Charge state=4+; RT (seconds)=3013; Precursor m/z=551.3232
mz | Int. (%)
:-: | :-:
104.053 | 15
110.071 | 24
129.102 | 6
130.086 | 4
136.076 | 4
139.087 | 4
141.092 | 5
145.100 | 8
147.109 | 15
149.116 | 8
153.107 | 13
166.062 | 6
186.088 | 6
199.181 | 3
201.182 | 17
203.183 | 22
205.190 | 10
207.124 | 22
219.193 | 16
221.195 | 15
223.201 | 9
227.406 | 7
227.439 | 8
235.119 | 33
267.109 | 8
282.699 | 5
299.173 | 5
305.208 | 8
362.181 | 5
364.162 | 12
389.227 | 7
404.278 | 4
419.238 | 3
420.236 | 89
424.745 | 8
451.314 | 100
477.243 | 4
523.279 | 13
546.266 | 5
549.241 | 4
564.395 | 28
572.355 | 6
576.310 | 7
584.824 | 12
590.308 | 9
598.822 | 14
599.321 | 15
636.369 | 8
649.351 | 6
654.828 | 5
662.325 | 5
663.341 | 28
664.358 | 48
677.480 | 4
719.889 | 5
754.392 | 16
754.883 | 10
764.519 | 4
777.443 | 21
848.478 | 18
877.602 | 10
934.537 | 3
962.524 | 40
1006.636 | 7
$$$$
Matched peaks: y1 451.314; y2 564.395; y2++ 282.699; y3 677.480; y4 764.519; y5 877.602; y6 1006.636; y7++ 572.355; b1 420.236; b3 664.358; b4 777.443; b5 848.478; b6 962.524; b8++ 598.822; b9++ 663.341; b10++ 719.889; b8-NH3++ 590.308; b9-NH3++ 654.828; b11-H2O++ 754.392; b11-NH3++ 754.883; a2 523.279; a3 636.369; int(AN) 186.088; int(PH-CO) 207.124; int(PH) 235.119; int(HE) 267.109; int(PHE) 364.162; int(PHEL) 477.243; imm M 104.053; imm H 110.071; intact tag 305.208; b8++ 13C 599.321
Sequences that fit:
1) [iTRAQ8plex]-DMLLANPHELSLLK[iTRAQ8plex] (prob. 99%)
Calculated monoisotopic mass: 2201.2703 Da
Mass error: -3.0 ppm
Backbone bonds with an ion: 12 of 13
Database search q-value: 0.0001
Measured neutral mass: 2201.264 Da
Order taken from the database: M2-L3

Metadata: The specimen is from Capra hircus. The proteins were cleaved with trypsin. Acquisition was done on Q Exactive HF.